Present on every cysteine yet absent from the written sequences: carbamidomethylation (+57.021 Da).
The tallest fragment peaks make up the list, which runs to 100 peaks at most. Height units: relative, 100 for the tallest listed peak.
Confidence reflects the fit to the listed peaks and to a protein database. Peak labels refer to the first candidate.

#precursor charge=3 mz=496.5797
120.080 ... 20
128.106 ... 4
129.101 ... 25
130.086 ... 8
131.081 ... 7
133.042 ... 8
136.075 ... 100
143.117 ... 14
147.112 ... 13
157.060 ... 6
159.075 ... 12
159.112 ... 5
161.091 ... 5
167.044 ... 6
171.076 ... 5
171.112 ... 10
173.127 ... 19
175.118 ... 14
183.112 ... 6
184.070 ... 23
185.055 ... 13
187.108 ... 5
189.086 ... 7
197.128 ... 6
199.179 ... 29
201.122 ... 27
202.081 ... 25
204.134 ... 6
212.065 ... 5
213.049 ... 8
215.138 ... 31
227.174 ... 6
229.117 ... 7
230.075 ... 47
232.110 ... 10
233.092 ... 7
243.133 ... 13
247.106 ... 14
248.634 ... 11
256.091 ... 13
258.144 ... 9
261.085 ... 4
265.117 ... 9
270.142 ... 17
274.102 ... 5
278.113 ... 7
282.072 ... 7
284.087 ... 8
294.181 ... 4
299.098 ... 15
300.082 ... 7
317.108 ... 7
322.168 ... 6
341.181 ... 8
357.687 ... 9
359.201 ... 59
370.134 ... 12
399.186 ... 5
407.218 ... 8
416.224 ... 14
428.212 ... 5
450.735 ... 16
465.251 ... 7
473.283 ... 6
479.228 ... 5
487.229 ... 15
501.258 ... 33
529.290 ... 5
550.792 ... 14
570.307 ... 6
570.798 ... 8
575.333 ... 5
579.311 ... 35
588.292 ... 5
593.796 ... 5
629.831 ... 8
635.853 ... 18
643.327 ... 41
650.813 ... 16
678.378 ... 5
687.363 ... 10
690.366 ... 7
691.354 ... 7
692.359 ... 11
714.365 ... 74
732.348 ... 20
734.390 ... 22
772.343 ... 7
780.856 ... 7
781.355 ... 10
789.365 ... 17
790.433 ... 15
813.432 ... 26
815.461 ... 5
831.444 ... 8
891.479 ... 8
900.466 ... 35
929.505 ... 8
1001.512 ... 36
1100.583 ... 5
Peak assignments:
mz,ion
175.12,y1
359.20,y3
248.63,y4²⁺
643.33,y5
322.17,y5²⁺
714.37,y6
357.69,y6²⁺
813.43,y7
407.22,y7²⁺
900.47,y8
450.74,y8²⁺
1001.51,y9
501.26,y9²⁺
1100.58,y10
550.79,y10²⁺
629.83,y12²⁺
230.08,b2
317.11,b3
479.23,y4-NH3
212.07,b2-H2O
213.05,b2-NH3
299.10,b3-H2O
300.08,b3-NH3
370.13,b4-H2O
202.08,a2
256.09,DSA-H2O internal
258.14,SAV internal
274.10,DSA internal
120.08,imm. F
Best hit: NDSAVTSVAFHPSR [99%]
Elemental formula: C63H98N20O22 | Precursor mass error: +0.5 ppm | Protein's organism: Caenorhabditis elegans | Order not shown by the fragments: N1-D2, P12-S13

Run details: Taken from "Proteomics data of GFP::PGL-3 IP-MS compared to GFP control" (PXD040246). Source organism: Caenorhabditis elegans. Sample conditions: material: embryos; treatment: heat stress (26 °C); extract: GFP-Trap immunoprecipitation. Proteins were proteolysed with trypsin. Instrument used: Orbitrap Exploris 480. Fragmentation used: HCD.